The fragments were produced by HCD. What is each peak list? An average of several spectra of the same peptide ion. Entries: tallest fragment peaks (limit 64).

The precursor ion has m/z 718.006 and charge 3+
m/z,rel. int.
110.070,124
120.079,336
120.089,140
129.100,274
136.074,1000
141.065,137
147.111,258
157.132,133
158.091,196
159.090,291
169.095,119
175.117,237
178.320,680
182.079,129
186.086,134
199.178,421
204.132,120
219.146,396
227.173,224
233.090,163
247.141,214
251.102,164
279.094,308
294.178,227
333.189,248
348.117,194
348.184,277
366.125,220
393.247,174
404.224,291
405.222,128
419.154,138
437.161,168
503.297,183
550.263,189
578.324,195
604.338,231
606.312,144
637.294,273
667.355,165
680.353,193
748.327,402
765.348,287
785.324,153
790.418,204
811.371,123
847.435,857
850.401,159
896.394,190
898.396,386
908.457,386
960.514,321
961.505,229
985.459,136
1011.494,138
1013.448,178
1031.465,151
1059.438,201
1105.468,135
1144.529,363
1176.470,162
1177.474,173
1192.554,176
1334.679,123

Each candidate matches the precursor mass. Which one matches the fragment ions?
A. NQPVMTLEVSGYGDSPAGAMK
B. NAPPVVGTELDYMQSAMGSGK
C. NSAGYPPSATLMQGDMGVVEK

The answer is B, NAPPVVGTELDYMQSAMGSGK.

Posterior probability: 99%
Marked peaks: y_1-H2O = 129.100; imm(Y) = 136.074; y_1 = 147.111; a_2 = 158.091; b_2 = 186.086; y_2 = 204.132; internal-PPV = 294.178; y_4 = 348.184; internal-PPVV = 393.247; y_6 = 550.263; b_6 = 578.324; y_7 = 637.294; y_8-NH3 = 748.327; y_8 = 765.348; b_9-H2O = 847.435; y_9 = 896.394; b_10-H2O = 960.514; b_10-NH3 = 961.505; y_10 = 1059.438